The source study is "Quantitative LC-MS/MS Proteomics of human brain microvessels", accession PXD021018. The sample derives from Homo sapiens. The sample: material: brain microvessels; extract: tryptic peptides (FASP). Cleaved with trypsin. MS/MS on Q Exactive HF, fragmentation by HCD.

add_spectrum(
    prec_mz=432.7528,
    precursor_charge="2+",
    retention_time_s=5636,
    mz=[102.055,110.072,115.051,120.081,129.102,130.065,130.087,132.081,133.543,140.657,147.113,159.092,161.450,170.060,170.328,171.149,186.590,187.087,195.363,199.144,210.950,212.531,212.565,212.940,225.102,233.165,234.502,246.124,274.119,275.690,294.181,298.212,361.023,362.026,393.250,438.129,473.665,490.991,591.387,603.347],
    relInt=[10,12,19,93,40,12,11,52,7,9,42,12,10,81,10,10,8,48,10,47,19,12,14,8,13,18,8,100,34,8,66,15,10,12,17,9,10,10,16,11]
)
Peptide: SWVVVFK (confidence 0.90)
Chemical formula: C44H65N9O9; Calculated mass: 863.4905 Da; Bonds covered: 4 of 6; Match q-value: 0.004; Neutral mass: 863.491 Da
What each peak is:
- 246.124: a2
- 120.081: immonium F
- 294.181: y2
- 199.144: internal VV
- 147.113: y1
- 129.102: y1-H2O
- 274.119: b2
- 393.250: y3
- 591.387: y5
- 298.212: internal VVV
- 159.092: immonium W
- 130.087: y1-NH3
- 171.149: internal VV-CO